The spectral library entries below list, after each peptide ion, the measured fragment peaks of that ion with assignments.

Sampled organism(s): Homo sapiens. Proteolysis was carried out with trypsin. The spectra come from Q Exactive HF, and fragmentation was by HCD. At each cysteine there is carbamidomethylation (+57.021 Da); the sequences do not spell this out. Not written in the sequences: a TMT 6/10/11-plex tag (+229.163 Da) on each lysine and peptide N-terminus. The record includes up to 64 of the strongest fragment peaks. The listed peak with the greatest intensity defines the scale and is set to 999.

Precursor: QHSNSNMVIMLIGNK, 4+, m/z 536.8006
110.072 199 imm(H)
120.081 109
136.076 54
159.092 34
175.119 44
188.160 21
199.181 33
202.082 21 int. SN
217.137 26
230.170 410 intact tag
230.176 49
242.142 22
248.181 193
255.145 25
272.172 19
291.663 21 b3++
299.062 24
315.258 24
339.679 38 b4-H2O++
343.253 41
348.685 96 b4++
358.229 35 b1
367.228 23
376.275 171 y1
383.196 63 b5-H2O++
384.297 38
392.201 80 b5++
417.706 24
426.220 33
426.709 45
431.703 25
435.225 143
440.217 403 b6-H2O++
441.208 20
449.222 999 b6++
471.319 27
473.292 42 y2-NH3
476.743 50
481.348 29
489.360 28
490.318 121 y2
495.288 60 b2
500.745 131
505.738 35 b7-H2O++
506.227 25 b7-NH3++
506.272 46
514.241 29
514.743 741 b7++
530.314 33 y3-NH3
541.765 31
547.340 509 y3
550.280 52
555.763 24 b8-NH3++
564.277 131 b8++
582.320 35 b3
602.358 29
620.820 20 b9++
655.330 20
660.424 117 y4
696.363 22 b4
773.507 26 y5
897.437 66 b6
1028.478 52 b7
1127.547 37 b8
Assignment confidence: confident, 99%